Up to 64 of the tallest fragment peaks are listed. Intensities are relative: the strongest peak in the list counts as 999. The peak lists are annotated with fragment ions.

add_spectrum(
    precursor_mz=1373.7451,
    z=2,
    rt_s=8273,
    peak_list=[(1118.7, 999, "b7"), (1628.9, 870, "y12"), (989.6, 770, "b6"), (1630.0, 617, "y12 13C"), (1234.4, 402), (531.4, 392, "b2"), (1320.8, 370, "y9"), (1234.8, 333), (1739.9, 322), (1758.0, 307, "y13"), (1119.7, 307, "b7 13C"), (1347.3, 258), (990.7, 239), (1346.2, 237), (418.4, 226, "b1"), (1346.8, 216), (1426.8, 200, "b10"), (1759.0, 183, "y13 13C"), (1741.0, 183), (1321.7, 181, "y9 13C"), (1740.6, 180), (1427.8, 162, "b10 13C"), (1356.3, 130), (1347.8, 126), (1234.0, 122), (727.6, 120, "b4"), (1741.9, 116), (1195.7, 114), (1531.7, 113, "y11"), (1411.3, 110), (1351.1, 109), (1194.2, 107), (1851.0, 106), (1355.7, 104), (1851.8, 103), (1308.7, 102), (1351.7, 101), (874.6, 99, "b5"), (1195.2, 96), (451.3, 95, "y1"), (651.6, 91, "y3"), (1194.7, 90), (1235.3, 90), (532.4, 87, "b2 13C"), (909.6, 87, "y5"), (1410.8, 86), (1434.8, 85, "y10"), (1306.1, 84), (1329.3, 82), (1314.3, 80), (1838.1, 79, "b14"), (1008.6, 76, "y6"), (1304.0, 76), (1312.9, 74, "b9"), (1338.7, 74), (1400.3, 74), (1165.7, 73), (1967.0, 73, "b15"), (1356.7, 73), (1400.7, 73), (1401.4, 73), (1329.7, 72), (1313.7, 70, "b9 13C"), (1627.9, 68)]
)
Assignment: [+304.2054]-ILPVFDEPPNPTNVEESLK[+304.2054]
P(correct): 0.99
Also possible: none found
Precursor mass error: -10.7 ppm; Intensity explained: 57%; Cleavages seen: 14 of 18; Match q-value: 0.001; Measured neutral mass: 2745.476 Da

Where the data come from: Taxon: Rattus norvegicus. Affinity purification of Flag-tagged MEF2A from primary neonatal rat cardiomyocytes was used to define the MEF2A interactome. Sample conditions: strain: Sprague Dawley; material: primary neonatal cardiomyocytes; treatment: anti-Flag immunoprecipitation; medium: DMEM/F12 with 10% fetal bovine serum; mixed conditions: 3 Flag-MEF2A transfected and 3 non-transfected control IPs. Enzyme used for proteolysis: trypsin. MS/MS on Orbitrap Fusion, fragmentation by CID. Fragments were measured at unit resolution, so match them within 0.5 m/z.